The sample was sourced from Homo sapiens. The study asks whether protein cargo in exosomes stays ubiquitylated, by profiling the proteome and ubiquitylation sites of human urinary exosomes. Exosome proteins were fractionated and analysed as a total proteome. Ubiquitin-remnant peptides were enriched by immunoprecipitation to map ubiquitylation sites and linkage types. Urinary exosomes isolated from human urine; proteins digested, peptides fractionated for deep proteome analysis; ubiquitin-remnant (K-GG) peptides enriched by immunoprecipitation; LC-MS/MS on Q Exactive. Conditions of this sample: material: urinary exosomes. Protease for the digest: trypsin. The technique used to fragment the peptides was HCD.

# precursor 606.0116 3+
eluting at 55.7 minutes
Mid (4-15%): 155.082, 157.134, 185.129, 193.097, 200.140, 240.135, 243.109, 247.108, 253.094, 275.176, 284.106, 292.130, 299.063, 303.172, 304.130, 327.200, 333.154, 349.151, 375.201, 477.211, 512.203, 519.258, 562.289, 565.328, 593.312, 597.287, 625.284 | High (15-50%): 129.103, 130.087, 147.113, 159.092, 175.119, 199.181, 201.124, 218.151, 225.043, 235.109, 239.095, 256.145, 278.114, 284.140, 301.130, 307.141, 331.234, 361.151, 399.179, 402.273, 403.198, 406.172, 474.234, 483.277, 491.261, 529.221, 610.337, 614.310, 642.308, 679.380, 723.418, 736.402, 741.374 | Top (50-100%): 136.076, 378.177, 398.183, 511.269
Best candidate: MPWNIVLLLGGGYALAK
P(correct): 99%
Calculated mass: 1815.0117 Da; Precursor mass error: +0.7 ppm; Explained intensity: 53%; Cleavages seen: 9 of 16; Source protein: Solute carrier family 13 member 2 (SLC13A2, Q13183); Species: Homo sapiens
Peak assignments: 129.103 -> y1-H2O+; 130.087 -> y1-NH3+; 136.076 -> immonium Y; 147.113 -> y1+; 159.092 -> immonium W; 200.140 -> y2-H2O+; 201.124 -> y2-NH3+; 218.151 -> y2+; 278.114 -> int. GGY; 292.130 -> int. GYA; 303.172 -> y6-NH3++; 327.200 -> int. NIV; 331.234 -> y3+; 349.151 -> int. GGYA; 398.183 -> int. PWN; 402.273 -> y4+; 511.269 -> int. PWNI; 512.203 -> b4-NH3+; 529.221 -> b4+; 610.337 -> int. PWNIV; 614.310 -> a5+; 625.284 -> b5-NH3+; 642.308 -> b5+; 679.380 -> y7+; 723.418 -> int. PWNIVL; 736.402 -> y8+; 741.374 -> b6+